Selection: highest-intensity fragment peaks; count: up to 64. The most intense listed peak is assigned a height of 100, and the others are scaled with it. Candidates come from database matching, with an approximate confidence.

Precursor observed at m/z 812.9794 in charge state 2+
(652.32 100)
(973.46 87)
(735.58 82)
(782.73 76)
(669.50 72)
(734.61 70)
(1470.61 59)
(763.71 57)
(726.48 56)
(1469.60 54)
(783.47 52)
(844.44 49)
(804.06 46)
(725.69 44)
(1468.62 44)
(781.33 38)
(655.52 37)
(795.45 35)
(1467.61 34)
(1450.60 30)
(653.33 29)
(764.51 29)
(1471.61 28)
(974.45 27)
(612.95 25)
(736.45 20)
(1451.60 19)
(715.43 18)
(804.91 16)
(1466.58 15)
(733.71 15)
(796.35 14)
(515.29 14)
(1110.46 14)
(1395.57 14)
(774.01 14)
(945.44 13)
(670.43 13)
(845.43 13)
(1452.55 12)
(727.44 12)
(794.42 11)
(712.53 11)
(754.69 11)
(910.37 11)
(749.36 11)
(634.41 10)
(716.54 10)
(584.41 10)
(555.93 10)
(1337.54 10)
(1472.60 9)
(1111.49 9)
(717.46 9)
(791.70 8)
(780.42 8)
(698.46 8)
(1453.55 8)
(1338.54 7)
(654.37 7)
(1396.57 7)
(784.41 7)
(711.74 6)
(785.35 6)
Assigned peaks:
515.29: y5
652.32: y6 +H
781.33: y7 +E
910.37: y8 +E
634.41: y9++ +K(tmt)
715.43: b3 +(tmt)-GAK(tmt)
844.44: b4 +E
973.46: b5 +E
1110.46: b6 +H
555.93: b6++
584.41: b7++ +G
612.95: b8++ +G
1337.54: b9 +L
698.46: b3-NH3
945.44: a5
804.06: prec-H2O++
653.33: y6 iso1
716.54: b3 iso1
845.43: b4 iso1
974.45: b5 iso1
1111.49: b6 iso1
1338.54: b9 iso1
Top candidate: (tmt)-GAK(tmt)EEHGGLIR
ID confidence: very strong
Mods: a TMT 6/10/11-plex tag on the N-terminus and a TMT 6/10/11-plex tag on K3; Monoisotopic mass: 1623.9462 Da; Matched intensity: 33%; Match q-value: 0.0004; Neutral mass: 1623.944 Da; Stretches of unproven order: G1-A2, I10-R11

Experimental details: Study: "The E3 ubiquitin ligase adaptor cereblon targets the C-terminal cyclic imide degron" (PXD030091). The study covers Homo sapiens and Bos taurus. The study maps C-terminal cyclic imide post-translational modifications in proteins and tests whether the E3 ligase adaptor cereblon recognises them as degrons. Proteomes of tissues (red blood cells, bovine lens) and human cell lines were profiled by TMT-labelled quantitative proteomics to see how cereblon regulates these modifications globally. Conditions of this sample: strain: MM.1S; material: cells. The proteins underwent trypsin digestion. MS instrument: Orbitrap Fusion Lumos | fragmentation: CID. MS2 resolution: low (0.5 m/z tolerance).